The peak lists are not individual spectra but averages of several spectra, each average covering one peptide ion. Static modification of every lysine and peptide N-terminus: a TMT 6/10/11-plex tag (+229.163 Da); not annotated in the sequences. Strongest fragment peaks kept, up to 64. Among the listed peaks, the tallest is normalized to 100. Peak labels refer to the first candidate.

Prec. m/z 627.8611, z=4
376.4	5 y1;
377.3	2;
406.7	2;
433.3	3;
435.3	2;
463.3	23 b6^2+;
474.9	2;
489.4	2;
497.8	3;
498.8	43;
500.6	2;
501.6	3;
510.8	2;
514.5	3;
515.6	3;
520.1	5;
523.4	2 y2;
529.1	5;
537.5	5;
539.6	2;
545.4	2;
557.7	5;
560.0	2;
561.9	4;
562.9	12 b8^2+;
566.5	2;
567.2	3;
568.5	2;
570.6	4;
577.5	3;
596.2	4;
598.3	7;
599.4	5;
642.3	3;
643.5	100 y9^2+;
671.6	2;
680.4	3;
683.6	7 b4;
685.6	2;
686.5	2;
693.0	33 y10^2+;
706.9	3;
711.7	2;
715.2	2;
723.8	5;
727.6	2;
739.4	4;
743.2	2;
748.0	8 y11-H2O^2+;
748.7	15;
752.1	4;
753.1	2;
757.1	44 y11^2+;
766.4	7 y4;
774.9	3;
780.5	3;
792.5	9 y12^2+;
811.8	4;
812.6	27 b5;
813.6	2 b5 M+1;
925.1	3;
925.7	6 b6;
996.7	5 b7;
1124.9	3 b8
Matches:
  VQLLEIAQVPDAHVNEFK - confident, 99%
Modified residues: only the fixed ones
Monoisotopic mass: 2507.4154 Da

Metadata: The sample material stems from Zea mays. Fragmented using CID. Fragment masses are of low resolution, good to about 0.5 m/z.